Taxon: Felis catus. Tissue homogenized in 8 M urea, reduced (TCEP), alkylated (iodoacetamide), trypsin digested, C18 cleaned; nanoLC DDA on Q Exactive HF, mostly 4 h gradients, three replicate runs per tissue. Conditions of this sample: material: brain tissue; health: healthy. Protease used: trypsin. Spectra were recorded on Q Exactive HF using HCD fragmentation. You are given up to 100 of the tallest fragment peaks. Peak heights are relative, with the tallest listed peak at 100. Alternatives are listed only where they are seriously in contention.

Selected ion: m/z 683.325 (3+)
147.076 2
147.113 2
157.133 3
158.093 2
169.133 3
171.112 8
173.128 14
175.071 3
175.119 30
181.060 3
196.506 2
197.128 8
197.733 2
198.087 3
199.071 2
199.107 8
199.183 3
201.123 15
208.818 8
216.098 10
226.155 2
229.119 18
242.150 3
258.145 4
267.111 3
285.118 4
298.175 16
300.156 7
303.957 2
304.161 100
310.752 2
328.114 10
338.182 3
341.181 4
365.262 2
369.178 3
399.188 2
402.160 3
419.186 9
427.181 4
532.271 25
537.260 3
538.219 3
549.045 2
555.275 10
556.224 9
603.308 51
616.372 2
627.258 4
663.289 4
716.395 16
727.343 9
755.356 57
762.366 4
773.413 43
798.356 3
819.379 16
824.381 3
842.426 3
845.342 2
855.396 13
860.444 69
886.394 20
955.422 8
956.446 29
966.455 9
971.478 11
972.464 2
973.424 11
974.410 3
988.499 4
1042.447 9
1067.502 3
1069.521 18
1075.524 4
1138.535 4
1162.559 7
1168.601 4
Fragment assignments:
y1 +R 175.119
y2 +E 304.161
y3 +D 419.186
y4 +L 532.271
y5 +A 603.308
y6 +L 716.395
y7 +G 773.413
y8 +S 860.444
y9 +Q 988.499
y10 +S 1075.524
y11 +S 1162.559
b2 +KP 226.155
b3 +D 341.181
b5 +DV 555.275
b7 +EA 755.356
b8 +M 886.394
b9 +S 973.424
y1-NH3 158.093
y3-NH3 402.160
y8-H2O 842.426
y9-NH3 971.478
b5-H2O 537.260
b7-H2O^2 369.178
b9-H2O 955.422
b10-H2O 1042.447
int SS-CO 147.076
int GL 171.112
int SS 175.071
int SQ-H2O 198.087
int VE-CO 201.123
int SQ 216.098
int VE 229.119
int GLA 242.150
int SGL 258.145
int VEA 300.156
int PDD 328.114
int PDDV 427.181
int PDDVE 556.224
int PDDVEA 627.258
Top hit: KPDDVEAMSSQSGLALDER (0.99)
Mods: none; Calculated monoisotopic mass: 2046.9528 Da; Share of listed intensity explained: 73%; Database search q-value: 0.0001; Source protein: Microtubule associated protein 1B (MAP1B, A0ABI7Y8G7); Protein positions: 1479-1497; Organism: Felis catus; Neutral mass: 2046.953 Da; Residues the ladder does not order: K1-P2, D4-V5, E6-A7